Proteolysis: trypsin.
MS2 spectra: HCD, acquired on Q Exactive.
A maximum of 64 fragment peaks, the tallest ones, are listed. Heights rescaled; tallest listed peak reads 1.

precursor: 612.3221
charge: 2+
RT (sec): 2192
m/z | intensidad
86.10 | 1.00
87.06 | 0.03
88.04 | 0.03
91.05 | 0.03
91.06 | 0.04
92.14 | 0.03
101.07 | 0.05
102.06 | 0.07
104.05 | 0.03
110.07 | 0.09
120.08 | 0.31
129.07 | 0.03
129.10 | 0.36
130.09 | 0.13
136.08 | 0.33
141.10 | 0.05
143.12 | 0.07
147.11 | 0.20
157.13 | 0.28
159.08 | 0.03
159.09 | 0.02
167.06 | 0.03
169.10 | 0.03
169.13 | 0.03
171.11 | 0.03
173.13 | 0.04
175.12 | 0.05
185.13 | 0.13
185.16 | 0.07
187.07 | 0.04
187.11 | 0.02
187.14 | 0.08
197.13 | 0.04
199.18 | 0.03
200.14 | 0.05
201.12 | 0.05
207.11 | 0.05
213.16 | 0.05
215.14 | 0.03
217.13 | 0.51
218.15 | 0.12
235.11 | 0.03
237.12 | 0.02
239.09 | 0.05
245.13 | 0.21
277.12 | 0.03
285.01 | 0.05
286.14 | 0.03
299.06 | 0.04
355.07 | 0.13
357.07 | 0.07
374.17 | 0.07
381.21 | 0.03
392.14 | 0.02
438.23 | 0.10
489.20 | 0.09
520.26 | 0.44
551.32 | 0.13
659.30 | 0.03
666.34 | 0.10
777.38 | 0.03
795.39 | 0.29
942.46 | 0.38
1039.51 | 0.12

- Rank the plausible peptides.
  LAPFEDLGYAK, high, 99%

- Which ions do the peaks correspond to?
  86.10 (Imm-L/I), 88.04 (Imm-D), 102.06 (Imm-E), 120.08 (Imm-F), 129.10 (y1-H2O), 130.09 (y1-NH3), 136.08 (Imm-Y), 141.10 (internal AP-CO), 143.12 (internal LG-CO), 147.11 (y1), 157.13 (a2), 169.10 (internal AP), 171.11 (internal LG), 185.13 (b2), 200.14 (y2-H2O), 201.12 (y2-NH3), 207.11 (internal YA-CO), 217.13 (internal PF-CO), 218.15 (y2), 235.11 (internal YA), 245.13 (internal PF), 277.12 (internal FE), 286.14 (internal DLG), 374.17 (internal PFE), 381.21 (y3), 392.14 (internal FED), 438.23 (y4), 489.20 (internal PFED), 520.26 (y9++), 551.32 (y5), 659.30 (internal PFEDLG), 666.34 (y6), 777.38 (y7-H2O), 795.39 (y7), 942.46 (y8), 1039.51 (y9)

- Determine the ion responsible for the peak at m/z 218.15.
  The m/z 218.15 peak is y2, meaning the last 2 residues (AK), charge 1+.

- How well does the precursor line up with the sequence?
  By calculation the m/z is 612.3190, which means an error of +5.1 ppm.

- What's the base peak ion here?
  m/z 86.10 is due to Imm-L/I, that is, the immonium ion of leucine or isoleucine.

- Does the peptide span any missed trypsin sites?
  Missed sites: 0.